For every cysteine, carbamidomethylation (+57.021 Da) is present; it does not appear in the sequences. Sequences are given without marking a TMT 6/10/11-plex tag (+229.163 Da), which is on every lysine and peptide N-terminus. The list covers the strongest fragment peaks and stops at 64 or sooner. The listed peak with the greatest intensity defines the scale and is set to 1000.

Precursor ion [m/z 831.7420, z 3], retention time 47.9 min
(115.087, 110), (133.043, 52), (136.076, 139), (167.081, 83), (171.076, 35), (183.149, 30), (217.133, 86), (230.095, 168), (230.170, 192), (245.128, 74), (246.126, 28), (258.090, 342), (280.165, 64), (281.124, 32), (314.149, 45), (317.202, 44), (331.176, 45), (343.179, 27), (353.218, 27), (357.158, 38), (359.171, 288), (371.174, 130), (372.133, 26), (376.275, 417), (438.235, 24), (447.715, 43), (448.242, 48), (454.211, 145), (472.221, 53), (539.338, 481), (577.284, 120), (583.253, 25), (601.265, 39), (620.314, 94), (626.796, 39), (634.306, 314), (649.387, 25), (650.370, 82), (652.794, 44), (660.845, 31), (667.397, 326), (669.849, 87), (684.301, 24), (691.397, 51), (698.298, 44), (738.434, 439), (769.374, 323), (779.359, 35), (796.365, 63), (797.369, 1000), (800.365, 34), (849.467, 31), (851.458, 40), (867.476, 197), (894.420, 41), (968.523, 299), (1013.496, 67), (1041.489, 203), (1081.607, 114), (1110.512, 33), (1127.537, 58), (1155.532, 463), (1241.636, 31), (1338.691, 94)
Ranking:
- SMEGYPFNPCLTEAQYK (0.99)
Modifications: only the fixed ones; Precursor error: -3.2 ppm; Protein: Arginine kinase (Q9NH48); Protein positions: 130-146; Residues the ladder does not order: none
Identified fragments:
376.275  y_1+
539.338  y_2+
667.397  y_3+
738.434  y_4+
867.476  y_5+
968.523  y_6+
1081.607  y_7+
1241.636  y_8+
1338.691  y_9+
669.849  y_9++
317.202  b_1+
448.242  b_2+
577.284  b_3+
634.306  b_4+
797.369  b_5+
894.420  b_6+
1041.489  b_7+
1155.532  b_8+
649.387  y_3-H2O+
650.370  y_3-NH3+
849.467  y_5-H2O+
660.845  y_9-H2O++
779.359  b_5-H2O+
769.374  a_5+
1013.496  a_7+
1127.537  a_8+
217.133  int. PF-CO
230.095  int. PC-CO
245.128  int. PF
258.090  int. PC
359.171  int. PFN
371.174  int. PCL
372.133  int. NPC
472.221  int. PCLT
601.265  int. PCLTE
133.043  imm C(cam)
136.076  imm Y
230.170  whole tag

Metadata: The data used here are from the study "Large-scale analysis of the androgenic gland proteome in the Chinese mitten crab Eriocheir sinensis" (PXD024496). The sample was taken from Eriocheir sinensis. Proteome profiling of the androgenic gland of the Chinese mitten crab, part of a genome project that combined multiple omics to study sexual development. Androgenic gland samples from three crabs were analysed with no experimental groups. Enzymatic digestion was performed using trypsin. The fragmentation method was HCD, and the measurements were made on Q Exactive HF.